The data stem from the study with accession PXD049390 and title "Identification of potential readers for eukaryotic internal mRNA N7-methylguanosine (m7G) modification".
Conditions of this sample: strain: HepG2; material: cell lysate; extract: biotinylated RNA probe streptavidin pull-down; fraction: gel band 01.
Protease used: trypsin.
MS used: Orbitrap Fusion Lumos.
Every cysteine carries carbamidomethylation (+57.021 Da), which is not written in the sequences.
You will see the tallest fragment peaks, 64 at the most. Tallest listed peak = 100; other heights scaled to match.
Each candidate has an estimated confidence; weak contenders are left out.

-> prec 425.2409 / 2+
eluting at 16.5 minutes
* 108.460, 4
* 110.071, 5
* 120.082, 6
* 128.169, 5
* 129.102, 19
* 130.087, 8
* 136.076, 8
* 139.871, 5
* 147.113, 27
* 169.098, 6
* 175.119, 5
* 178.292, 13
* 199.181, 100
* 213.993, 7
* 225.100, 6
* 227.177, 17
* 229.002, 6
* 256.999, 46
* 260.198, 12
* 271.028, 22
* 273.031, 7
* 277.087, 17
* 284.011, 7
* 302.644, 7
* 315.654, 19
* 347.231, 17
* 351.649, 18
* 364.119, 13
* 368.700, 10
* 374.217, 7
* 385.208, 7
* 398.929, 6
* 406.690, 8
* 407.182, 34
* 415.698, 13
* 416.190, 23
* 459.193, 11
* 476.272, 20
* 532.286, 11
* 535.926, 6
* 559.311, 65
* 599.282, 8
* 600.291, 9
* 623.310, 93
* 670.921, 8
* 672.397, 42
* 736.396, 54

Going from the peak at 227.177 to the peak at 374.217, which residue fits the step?
With a residue mass of 147.035, methionine (M) with oxidation matches the gap of 147.040.

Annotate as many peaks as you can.
147.11 [y1], 260.20 [y2], 347.23 [y3], 476.27 [y4], 623.31 [y5], 736.40 [y6], 368.70 [y6++], 227.18 [b2], 374.22 [b3], 129.10 [y1-H2O], 130.09 [y1-NH3], 559.31 [y5-CH4SO], 672.40 [y6-CH4SO], 199.18 [a2], 277.09 [int(M(+15.99)E)], 364.12 [int(M(+15.99)ES)]

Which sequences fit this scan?
LLM(+15.99)ESIK
Match probability: 99%